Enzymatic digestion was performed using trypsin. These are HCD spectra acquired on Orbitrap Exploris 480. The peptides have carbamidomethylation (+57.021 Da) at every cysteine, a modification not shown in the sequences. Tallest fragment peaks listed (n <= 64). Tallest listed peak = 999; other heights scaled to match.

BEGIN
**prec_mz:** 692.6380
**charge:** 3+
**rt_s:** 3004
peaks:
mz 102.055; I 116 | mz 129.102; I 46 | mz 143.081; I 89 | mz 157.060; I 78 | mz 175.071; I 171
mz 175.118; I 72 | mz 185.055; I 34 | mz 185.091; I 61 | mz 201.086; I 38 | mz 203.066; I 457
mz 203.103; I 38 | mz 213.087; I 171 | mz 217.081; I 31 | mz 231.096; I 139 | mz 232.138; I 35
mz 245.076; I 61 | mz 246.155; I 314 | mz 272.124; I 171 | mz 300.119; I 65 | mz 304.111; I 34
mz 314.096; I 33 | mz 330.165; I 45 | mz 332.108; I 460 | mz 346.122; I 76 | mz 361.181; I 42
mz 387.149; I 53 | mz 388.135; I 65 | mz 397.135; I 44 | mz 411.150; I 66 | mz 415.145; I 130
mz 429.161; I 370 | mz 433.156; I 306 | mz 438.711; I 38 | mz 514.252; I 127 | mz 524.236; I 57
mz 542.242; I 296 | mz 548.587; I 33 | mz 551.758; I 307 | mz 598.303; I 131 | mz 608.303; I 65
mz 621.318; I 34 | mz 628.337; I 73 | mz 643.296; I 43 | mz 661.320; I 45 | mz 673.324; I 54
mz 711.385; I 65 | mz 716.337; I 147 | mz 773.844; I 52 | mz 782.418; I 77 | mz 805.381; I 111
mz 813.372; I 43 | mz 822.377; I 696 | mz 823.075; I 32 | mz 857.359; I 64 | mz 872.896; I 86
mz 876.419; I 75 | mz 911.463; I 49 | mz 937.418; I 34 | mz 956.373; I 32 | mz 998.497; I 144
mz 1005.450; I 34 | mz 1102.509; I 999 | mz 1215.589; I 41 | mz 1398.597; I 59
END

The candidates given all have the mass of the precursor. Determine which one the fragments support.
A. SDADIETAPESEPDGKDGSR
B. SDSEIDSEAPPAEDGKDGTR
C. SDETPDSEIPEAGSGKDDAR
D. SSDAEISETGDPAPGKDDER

The answer is C. A count of matched b and y ions gives 4 for A, 3 for B, 20 for C and 2 for D.

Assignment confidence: 99%
Peak identities:
| m/z | ion |
|---|---|
| 102.055 | immonium E |
| 175.071 | a2 |
| 175.118 | y1 |
| 185.055 | b2-H2O |
| 185.091 | int. PD-CO |
| 201.086 | int. EA |
| 203.066 | b2 |
| 203.103 | int. ET-CO |
| 213.087 | int. PD |
| 217.081 | int. SE |
| 231.096 | int. ET |
| 245.076 | int. DE |
| 246.155 | y2 |
| 300.119 | int. PDS |
| 304.111 | a3 |
| 314.096 | b3-H2O |
| 330.165 | int. SEI |
| 332.108 | b3 |
| 346.122 | int. DET |
| 361.181 | y3 |
| 415.145 | b4-H2O |
| 429.161 | int. PDSE |
| 433.156 | b4 |
| 438.711 | y9^2 |
| 542.242 | int. PDSEI |
| 551.758 | y11^2 |
| 608.303 | y12^2 |
| 661.320 | y6 |
| 716.337 | y14^2 |
| 773.844 | y15^2 |
| 805.381 | y8 |
| 813.372 | y16-H2O^2 |
| 822.377 | y16^2 |
| 872.896 | y17^2 |
| 876.419 | y9 |
| 937.418 | y18^2 |
| 956.373 | b9-H2O |
| 1005.450 | y10 |
| 1102.509 | y11 |
| 1215.589 | y12 |
Looks chimeric with: AAEISEALGTAHGR (2+), giving b2 143.081, y2 232.138, b3 272.124, y6 598.303, y7 711.385, y9 911.463, y10 998.497